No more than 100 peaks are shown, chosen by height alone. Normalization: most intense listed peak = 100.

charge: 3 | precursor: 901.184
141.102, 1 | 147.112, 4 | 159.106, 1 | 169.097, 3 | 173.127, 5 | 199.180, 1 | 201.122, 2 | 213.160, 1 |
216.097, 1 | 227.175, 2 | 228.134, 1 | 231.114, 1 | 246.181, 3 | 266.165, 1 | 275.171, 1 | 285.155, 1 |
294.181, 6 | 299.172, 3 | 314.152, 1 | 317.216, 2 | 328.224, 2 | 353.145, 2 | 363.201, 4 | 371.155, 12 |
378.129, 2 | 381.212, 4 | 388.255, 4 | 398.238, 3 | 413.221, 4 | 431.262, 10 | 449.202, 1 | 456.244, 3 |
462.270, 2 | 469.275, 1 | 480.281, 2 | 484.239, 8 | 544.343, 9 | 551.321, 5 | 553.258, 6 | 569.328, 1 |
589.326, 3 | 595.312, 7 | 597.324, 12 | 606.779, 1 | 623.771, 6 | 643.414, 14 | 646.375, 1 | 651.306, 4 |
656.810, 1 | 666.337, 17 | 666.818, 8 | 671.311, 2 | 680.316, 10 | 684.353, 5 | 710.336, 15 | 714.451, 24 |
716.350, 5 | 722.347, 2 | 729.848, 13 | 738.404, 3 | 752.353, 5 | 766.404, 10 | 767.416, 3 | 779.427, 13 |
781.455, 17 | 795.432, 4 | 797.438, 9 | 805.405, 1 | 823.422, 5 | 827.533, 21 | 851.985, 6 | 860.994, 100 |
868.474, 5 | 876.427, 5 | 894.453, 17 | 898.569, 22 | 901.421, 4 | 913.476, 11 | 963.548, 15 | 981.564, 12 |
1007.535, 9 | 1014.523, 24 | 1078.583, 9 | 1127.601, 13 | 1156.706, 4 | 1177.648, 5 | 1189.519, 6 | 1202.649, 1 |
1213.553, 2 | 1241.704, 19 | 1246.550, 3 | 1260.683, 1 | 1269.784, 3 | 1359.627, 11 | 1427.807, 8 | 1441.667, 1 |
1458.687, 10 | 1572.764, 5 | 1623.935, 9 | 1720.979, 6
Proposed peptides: {"SLPASDLILAPPVSVDDLALAVINAVK": 0.98}
PTMs: none; Calculated mass: 2700.5313 Da; Intensity explained: 56%; Residues whose order the peaks leave open: S1-L2, P3-S5, D6-L7, L9-A10, P12-V13, S14-V15, D16-L18
Ion assignments:
mz,ion
141.102,internal PA-CO
147.112,y1
169.097,internal PA
173.127,a2
199.180,internal LI-CO
201.122,b2
213.160,internal VI
227.175,internal LI
228.134,internal IN
246.181,y2
285.155,internal NAV
294.181,internal PPV
299.172,internal INA
317.216,y3
371.155,internal PASD
381.212,internal PPVS
398.238,internal AVIN
431.262,y4
456.244,b5
480.281,internal PPVSV
484.239,internal PASDL
544.343,y5
553.258,b6-H2O
597.324,internal PASDLI
643.414,y6
666.337,b7-H2O
684.353,b7
714.451,y7
779.427,b8-H2O
797.438,b8
827.533,y8
851.985,y17-H2O++
860.994,y17++
898.569,y9
963.548,b10-H2O
981.564,b10
1241.704,y12
1427.807,y14
1623.935,y16
1720.979,y17

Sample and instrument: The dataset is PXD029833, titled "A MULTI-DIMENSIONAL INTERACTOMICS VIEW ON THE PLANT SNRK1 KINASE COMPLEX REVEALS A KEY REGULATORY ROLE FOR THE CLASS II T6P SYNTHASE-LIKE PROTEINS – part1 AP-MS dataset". Organism of origin: Arabidopsis thaliana. Enzyme: trypsin.